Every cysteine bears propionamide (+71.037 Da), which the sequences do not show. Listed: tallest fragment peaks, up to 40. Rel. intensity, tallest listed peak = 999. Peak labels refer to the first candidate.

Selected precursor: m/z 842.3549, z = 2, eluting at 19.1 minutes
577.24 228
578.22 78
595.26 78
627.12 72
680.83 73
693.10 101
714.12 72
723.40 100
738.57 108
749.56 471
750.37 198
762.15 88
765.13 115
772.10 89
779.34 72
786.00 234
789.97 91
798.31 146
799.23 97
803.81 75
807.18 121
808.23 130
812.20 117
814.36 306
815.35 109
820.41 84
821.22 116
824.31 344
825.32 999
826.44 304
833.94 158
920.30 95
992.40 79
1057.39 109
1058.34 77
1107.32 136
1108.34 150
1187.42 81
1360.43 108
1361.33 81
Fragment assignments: 577.24 -> y5, 578.22 -> y5 M+1, 627.12 -> b5, 680.83 -> y11^2, 749.56 -> y12^2, 821.22 -> y7, 920.30 -> y8, 992.40 -> b8, 1057.39 -> y9, 1058.34 -> y9 M+1, 1107.32 -> b9, 1360.43 -> y11, 1361.33 -> y11 M+1
Likeliest peptide: SVHCEHVEDEGESR
Certainty: very high
PTMs: only the fixed ones
Calculated mass: 1682.6955 Da
Explained intensity: 27%
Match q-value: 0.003
Species: Mus musculus
Measured neutral mass: 1682.695 Da
Peptide ends: one end was not made by the enzyme
Order not fixed by the main ion series: S1-V2, C4-E5, E10-R14

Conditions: Species sampled: Mus musculus. The sample: strain: male embryonic stem cells, Xist-TetOP; material: differentiating embryonic stem cells; treatment: doxycycline (Xist induction); dose: 1.5 µg/ml; time: day 3 of differentiation; medium: LIF withdrawal differentiation medium (DMEM, 10% FBS); extract: Xist ChIRP pull-down, SDS-PAGE separated. Digestion enzyme: trypsin. The experiment used LTQ Orbitrap Velos as its mass spectrometer. The fragment scans are low resolution (about ±0.5 m/z).